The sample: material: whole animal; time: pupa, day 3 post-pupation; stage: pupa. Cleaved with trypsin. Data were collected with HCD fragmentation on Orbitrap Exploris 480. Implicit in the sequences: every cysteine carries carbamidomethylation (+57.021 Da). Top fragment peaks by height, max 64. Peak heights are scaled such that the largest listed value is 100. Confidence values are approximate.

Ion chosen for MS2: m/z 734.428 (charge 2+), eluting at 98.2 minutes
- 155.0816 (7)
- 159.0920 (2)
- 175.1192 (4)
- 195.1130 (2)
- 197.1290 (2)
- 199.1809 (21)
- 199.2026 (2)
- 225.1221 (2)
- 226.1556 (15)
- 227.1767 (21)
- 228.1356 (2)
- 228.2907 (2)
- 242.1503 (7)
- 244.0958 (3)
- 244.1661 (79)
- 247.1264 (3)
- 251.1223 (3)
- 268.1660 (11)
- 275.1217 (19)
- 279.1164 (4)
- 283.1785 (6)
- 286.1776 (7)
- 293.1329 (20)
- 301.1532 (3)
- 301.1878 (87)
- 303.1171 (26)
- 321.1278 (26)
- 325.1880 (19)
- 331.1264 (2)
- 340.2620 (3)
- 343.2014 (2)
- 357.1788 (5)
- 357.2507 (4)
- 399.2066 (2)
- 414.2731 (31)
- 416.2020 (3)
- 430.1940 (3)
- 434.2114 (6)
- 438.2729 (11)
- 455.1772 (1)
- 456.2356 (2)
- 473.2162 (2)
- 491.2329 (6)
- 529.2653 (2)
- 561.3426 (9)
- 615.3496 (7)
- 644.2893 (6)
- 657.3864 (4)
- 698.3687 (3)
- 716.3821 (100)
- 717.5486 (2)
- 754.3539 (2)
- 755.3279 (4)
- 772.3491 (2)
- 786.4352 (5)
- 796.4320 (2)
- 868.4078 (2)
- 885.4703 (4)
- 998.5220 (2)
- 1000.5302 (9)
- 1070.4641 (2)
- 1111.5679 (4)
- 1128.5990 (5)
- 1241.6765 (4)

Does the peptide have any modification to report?
None.

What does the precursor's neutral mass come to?
Applying (m/z − 1.00728) × 2 yields 1466.841 Da.

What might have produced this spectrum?
1) LLLQDVESNVIPK (prob. 0.99)

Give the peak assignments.
244.1661 (y2); 227.1767 (b2); 199.1809 (a2); 226.1556 (y2-H2O); 1000.5302 (y9); 1128.5990 (y10); 786.4352 (y7); 357.1788 (int(LQD)); 1111.5679 (y10-NH3); 1241.6765 (y11); 657.3864 (y6); 357.2507 (y3); 340.2620 (b3); 430.1940 (int(VESN)); 301.1532 (int(SNV)); 331.1264 (int(ESN))